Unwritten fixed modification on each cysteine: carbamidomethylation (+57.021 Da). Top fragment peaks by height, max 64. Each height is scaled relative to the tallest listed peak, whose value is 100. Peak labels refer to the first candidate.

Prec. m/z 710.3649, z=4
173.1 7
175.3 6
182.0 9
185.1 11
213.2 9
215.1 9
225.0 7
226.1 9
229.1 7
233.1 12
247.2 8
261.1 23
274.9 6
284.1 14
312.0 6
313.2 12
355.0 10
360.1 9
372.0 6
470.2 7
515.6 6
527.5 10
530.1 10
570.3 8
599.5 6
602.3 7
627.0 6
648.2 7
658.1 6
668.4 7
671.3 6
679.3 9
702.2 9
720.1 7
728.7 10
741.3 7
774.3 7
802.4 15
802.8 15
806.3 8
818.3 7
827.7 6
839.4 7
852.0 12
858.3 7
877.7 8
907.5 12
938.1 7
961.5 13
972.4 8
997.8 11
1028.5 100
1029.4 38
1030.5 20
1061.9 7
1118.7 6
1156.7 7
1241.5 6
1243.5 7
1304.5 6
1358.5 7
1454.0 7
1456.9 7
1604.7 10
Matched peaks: 312.0 [y2] | 530.1 [y4] | 658.1 [y5] | 818.3 [y6] | 1028.5 [y8] | 1243.5 [y10] | 679.3 [y11^2] | 728.7 [y12^2] | 802.8 [y13^2] | 852.0 [y14^2] | 997.8 [y16^2] | 1061.9 [y17^2] | 261.1 [b2] | 360.1 [b3] | 602.3 [b5] | 741.3 [b12^2] | 233.1 [a2] | 907.5 [y15-17^2 or y15-18^2] | 1029.4 [y8 M+1]
Best candidate: FLVLENEYQVFVNSKPICQFAHR
Match confidence: near certain, 99%
Calculated monoisotopic mass: 2837.4323 Da
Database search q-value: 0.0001
Neutral mass: 2837.430 Da

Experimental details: The enzyme used for digestion was trypsin. Fragmentation type: HCD. Fragment tolerance: 0.5 m/z.